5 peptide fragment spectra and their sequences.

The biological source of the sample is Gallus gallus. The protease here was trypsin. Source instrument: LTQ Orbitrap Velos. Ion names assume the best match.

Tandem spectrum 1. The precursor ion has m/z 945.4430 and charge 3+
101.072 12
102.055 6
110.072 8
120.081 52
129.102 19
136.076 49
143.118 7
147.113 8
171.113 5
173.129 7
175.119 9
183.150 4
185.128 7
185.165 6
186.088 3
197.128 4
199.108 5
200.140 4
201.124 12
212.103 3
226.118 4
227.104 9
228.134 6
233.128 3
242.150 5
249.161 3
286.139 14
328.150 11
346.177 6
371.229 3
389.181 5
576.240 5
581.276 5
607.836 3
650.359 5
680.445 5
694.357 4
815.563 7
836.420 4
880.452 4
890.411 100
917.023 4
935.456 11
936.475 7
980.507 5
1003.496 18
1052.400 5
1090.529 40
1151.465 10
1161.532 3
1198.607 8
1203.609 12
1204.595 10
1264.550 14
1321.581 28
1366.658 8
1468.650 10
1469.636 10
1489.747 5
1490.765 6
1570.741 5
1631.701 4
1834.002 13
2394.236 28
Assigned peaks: 101.072 immonium Q, 102.055 immonium E, 110.072 immonium H, 120.081 immonium F, 129.102 y1-H2O, 136.076 immonium Y, 143.118 int. LG-CO, 147.113 y1, 171.113 int. LG, 186.088 int. GQ, 199.108 int. PE-CO, 200.140 y2-H2O, 201.124 y2-NH3, 227.104 int. PE, 576.240 b11(2+), 890.411 y8, 1003.496 y9, 1052.400 b10, 1090.529 y10, 1151.465 b11, 1203.609 y11, 1264.550 b12, 1321.581 b13, 1366.658 y12, 1468.650 b14, 1570.741 y14, 1631.701 b15
Candidate sequences:
  HYSSGYGQGDVLGFYISLPEDTETAK, good
Error: -0.4 ppm | Intensity explained: 65% | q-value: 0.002

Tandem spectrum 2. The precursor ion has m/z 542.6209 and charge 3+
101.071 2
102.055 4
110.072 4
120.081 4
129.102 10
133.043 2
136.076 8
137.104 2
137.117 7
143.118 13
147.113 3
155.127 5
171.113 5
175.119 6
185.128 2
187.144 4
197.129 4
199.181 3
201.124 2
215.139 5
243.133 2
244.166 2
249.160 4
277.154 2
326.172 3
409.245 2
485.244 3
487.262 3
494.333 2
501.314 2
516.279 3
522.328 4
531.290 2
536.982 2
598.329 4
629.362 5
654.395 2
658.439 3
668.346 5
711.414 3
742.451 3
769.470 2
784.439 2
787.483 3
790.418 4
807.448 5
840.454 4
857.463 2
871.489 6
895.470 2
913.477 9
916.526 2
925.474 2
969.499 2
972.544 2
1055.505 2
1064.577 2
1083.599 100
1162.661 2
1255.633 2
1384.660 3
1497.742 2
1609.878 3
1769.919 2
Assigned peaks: 102.055 immonium E, 110.072 immonium H, 133.043 immonium C(cam), 175.119 y1, 531.290 y4, 668.346 y5, 895.470 y7, 1055.505 y8, 1255.633 y10, 1384.660 y11, 1497.742 y12
Candidate sequences:
  KLESLC(cam)NIHENIR, good
Error: +3.3 ppm | Intensity explained: 10% | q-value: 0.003

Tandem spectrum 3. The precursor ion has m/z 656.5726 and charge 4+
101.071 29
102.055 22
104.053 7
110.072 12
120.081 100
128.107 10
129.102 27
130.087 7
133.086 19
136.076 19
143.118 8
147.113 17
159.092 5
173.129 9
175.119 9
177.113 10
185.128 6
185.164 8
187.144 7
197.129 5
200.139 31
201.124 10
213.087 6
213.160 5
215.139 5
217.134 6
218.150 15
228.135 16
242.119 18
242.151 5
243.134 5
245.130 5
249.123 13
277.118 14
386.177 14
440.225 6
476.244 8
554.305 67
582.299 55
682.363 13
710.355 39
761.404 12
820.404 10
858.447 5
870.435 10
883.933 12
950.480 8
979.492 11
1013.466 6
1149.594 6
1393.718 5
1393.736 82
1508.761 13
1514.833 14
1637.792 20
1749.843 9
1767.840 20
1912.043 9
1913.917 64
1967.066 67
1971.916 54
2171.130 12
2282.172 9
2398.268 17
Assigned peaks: 101.071 immonium Q, 102.055 immonium E, 120.081 immonium F, 129.102 y1-H2O, 130.087 y1-NH3, 147.113 y1, 197.129 int. PV, 200.139 y2-H2O, 201.124 y2-NH3, 213.087 int. DP, 215.139 int. LE-CO, 217.134 int. PF-CO, 218.150 y2, 228.135 int. VQ, 242.119 b5(2+), 243.134 int. LE, 245.130 int. PF, 249.123 int. FE-CO, 277.118 int. FE, 386.177 b4, 554.305 a6, 582.299 b6, 682.363 a7, 710.355 b7, 883.933 y15(2+), 1393.736 y12, 1508.761 y13, 1637.792 y14, 1913.917 y16
Candidate sequences:
  GRDGPVQFEEDPFGLDKFLEEAK, firm
Error: +0.4 ppm | Intensity explained: 63% | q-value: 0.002

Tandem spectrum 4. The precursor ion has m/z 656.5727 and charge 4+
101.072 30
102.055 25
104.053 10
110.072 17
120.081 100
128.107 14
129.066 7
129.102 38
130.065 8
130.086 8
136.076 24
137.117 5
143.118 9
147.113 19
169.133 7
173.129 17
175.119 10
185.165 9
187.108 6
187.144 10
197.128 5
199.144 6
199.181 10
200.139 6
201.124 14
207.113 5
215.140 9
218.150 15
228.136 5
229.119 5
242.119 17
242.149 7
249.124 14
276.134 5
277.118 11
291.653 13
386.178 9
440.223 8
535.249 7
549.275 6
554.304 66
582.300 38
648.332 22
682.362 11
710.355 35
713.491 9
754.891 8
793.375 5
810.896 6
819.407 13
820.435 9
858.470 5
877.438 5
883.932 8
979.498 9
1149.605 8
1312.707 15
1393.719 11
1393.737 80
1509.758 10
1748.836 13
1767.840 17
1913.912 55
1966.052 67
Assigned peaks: 101.072 immonium Q, 102.055 immonium E, 120.081 immonium F, 129.102 y1-H2O, 130.086 y1-NH3, 147.113 y1, 169.133 int. PV-CO, 197.128 int. PV, 200.139 y2-H2O, 201.124 y2-NH3, 218.150 y2, 228.136 int. VQ, 229.119 int. LD, 242.119 b5(2+), 249.124 int. FE-CO, 276.134 int. QF, 277.118 int. FE, 291.653 b6(2+), 386.178 b4, 554.304 a6, 582.300 b6, 682.362 a7, 710.355 b7, 754.891 y13(2+), 810.896 y14-NH3(2+), 819.407 y14(2+), 883.932 y15(2+), 979.498 y8, 1149.605 y10, 1393.737 y12, 1748.836 y15-H2O, 1913.912 y16
Candidate sequences:
  GRDGPVQFEEDPFGLDKFLEEAK, firm
Error: +0.6 ppm | Intensity explained: 65% | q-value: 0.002

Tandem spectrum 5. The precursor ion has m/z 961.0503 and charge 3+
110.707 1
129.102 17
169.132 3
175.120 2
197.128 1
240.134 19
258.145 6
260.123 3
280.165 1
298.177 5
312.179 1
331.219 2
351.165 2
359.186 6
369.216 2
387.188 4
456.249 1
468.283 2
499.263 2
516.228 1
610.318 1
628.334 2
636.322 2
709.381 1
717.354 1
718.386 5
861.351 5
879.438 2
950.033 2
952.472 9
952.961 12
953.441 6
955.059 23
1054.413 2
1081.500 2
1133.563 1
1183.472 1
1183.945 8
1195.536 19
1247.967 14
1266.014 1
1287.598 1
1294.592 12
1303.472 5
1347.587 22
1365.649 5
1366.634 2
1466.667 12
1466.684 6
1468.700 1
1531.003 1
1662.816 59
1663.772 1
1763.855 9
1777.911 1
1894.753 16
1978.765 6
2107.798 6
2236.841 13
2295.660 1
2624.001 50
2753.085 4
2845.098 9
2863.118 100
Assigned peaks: 175.120 y1, 240.134 b2-H2O, 258.145 b2, 331.219 y2, 359.186 y5(2+), 387.188 b3, 516.228 b4, 717.354 y5, 955.059 precursor-H2O(3+), 1054.413 y18(2+), 1183.472 y20(2+), 1247.967 y21(2+), 1303.472 y22-H2O(2+), 1347.587 y12, 1978.765 y17, 2107.798 y18, 2236.841 y19, 2624.001 y22
Candidate sequences:
  EKEEEEEEEEEDGTGGDQDQEERR, good
Error: +0.1 ppm | Intensity explained: 33% | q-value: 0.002